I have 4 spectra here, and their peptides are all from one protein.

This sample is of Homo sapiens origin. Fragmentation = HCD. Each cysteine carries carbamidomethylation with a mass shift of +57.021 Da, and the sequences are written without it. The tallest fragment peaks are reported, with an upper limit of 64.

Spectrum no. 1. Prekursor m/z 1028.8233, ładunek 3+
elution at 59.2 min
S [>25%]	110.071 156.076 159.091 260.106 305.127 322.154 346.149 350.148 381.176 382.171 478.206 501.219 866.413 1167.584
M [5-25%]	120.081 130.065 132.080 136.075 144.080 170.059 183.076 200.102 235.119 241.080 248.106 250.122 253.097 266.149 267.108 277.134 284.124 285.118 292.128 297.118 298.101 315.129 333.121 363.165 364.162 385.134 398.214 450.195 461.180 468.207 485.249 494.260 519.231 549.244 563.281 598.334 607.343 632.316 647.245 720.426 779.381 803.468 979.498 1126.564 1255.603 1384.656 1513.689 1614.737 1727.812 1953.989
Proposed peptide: WYQADSPPADLLLTEEEFLSFLHPEH
Estimated probability: 99%
Ion assignments:
immonium H 110.071
immonium F 120.081
immonium Y 136.075
y1 156.076
immonium W 159.091
internal QA 200.102
internal HP 235.119
internal PPA 266.149
y2-18 267.108
internal PAD 284.124
y2 285.118
internal YQ 292.128
internal QAD 315.129
a2 322.154
b2 350.148
internal YQA 363.165
y3-18 364.162
internal PPAD 381.176
y3 382.171
internal FLH 398.214
b3-17 461.180
b3 478.206
internal SFLH 485.249
internal PPADL 494.260
y4-18 501.219
y4 519.231
b4 549.244
internal PPADLL 607.343
y5 632.316
b5-17 647.245
y6 779.381
y7 866.413
y8 979.498
y9 1126.564
y20^2 1167.584
y10 1255.603
y11 1384.656
y12 1513.689
y13 1614.737
y14 1727.812
y16 1953.989

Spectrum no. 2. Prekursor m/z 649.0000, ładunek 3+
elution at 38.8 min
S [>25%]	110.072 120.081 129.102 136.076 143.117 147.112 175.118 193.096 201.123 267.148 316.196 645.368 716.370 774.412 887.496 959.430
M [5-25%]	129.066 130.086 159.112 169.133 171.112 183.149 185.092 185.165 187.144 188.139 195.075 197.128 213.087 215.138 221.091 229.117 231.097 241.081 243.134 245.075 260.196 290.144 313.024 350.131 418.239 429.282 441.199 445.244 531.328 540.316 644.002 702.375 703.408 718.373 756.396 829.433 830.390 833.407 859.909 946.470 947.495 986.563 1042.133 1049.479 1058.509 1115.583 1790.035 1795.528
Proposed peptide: KVDEETQEVLENLKDR
Estimated probability: 99%
Ion assignments:
y1 175.118
y2 290.144
y3 418.239
y4 531.328
y5 645.368
y6-18 756.396
y6 774.412
b7 830.390
y7 887.496
b8 959.430
y8 986.563
b9 1058.509

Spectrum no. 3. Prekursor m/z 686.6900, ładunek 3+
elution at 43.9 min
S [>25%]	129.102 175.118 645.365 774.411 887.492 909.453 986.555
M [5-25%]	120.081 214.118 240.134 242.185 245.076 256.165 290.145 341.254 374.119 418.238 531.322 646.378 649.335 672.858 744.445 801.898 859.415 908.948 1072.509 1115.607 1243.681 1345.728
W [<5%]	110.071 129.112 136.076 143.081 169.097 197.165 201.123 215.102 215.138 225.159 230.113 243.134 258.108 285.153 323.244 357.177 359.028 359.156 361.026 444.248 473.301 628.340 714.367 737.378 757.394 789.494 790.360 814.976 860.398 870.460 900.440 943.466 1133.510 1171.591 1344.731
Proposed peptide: LKVDEETQEVLENLKDR
Estimated probability: 98%
Ion assignments:
immonium R 129.112
y1 175.118
internal VD 215.102
internal LE-28 215.138
b2-17 225.159
internal TQ 230.113
b2 242.185
internal LE 243.134
internal DE 245.076
internal QE 258.108
y2 290.145
b3-18 323.244
b3 341.254
internal QEV 357.177
internal ETQ 359.156
internal DEE 374.119
y3 418.238
y7^2 444.248
y4 531.322
y5-17 628.340
y5 645.365
y11^2 672.858
b6 714.367
y12^2 737.378
y6 774.411
y13^2 801.898
y14^2 859.415
y7-17 870.460
y7 887.492
y15-17^2 900.440
y15^2 908.948
y15^2 iso1 909.453
b8 943.466
y8 986.555
b9 1072.509
y9 1115.607
b10 1171.591

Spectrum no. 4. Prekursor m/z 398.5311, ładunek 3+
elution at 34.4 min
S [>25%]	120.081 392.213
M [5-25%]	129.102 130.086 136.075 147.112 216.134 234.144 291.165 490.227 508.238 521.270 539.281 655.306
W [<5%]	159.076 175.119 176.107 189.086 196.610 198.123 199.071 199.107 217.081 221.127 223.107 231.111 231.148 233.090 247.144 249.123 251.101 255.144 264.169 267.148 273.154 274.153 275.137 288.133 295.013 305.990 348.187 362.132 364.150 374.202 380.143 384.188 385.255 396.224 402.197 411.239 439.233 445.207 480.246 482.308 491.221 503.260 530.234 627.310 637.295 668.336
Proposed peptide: KYSEFFTGSK
Estimated probability: 99%
Ion assignments:
immonium F 120.081
y1-18 129.102
y1-17 130.086
immonium Y 136.075
y1 147.112
internal TG 159.076
internal SE-28 189.086
y4^2 196.610
internal SE-18 199.071
y2-18 216.134
internal SE 217.081
internal FT-28 221.127
internal YS-28 223.107
internal FT-18 231.111
internal YS-18 233.090
y2 234.144
internal FT 249.123
internal YS 251.101
a2 264.169
y3-18 273.154
b2-18 274.153
b2-17 275.137
y3 291.165
internal YSE-18 362.132
internal SEF 364.150
y4-18 374.202
internal YSE 380.143
y4 392.213
a4 480.246
b4-18 490.227
b4 508.238
y5-18 521.270
y5 539.281
a5 627.310
b5-18 637.295
b5 655.306
y6-18 668.336

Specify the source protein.
45 kDa calcium-binding protein (SDF4, Q9BRK5).

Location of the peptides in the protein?
LKVDEETQEVLENLKDR (187-203), KVDEETQEVLENLKDR (188-203), WYQADSPPADLLLTEEEFLSFLHPEH (204-229), KYSEFFTGSK (341-350).

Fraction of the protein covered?
They account for 53 of the protein's 362 residues (15%).